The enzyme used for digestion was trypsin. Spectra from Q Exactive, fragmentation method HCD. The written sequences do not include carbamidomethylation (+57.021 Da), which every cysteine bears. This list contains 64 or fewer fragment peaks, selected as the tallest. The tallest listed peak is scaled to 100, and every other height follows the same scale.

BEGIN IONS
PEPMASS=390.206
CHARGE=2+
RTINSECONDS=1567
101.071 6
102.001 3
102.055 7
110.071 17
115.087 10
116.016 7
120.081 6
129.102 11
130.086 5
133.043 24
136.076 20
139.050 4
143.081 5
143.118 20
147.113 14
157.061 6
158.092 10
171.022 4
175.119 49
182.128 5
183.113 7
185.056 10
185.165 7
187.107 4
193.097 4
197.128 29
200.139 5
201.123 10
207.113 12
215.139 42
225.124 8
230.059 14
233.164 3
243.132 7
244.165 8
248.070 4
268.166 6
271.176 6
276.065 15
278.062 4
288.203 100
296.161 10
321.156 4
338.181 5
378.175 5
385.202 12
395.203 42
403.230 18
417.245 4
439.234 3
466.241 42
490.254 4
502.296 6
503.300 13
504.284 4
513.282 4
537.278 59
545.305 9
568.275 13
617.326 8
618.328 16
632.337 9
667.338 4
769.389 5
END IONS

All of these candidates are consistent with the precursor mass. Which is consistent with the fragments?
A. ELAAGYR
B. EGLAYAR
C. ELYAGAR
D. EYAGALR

A: ELAAGYR. Looking at matched b and y ions, we get 6 for A, 1 for B, 3 for C and 2 for D.

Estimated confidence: high, 99%
Peaks accounted for: 102.055 [a1] | 136.076 [imm. Y] | 158.092 [y1-NH3] | 175.119 [y1] | 215.139 [a2] | 225.124 [b2-H2O] | 243.132 [b2] | 296.161 [b3-H2O] | 321.156 [y2-NH3] | 338.181 [y2] | 378.175 [y3-NH3] | 395.203 [y3] | 466.241 [y4] | 537.278 [y5]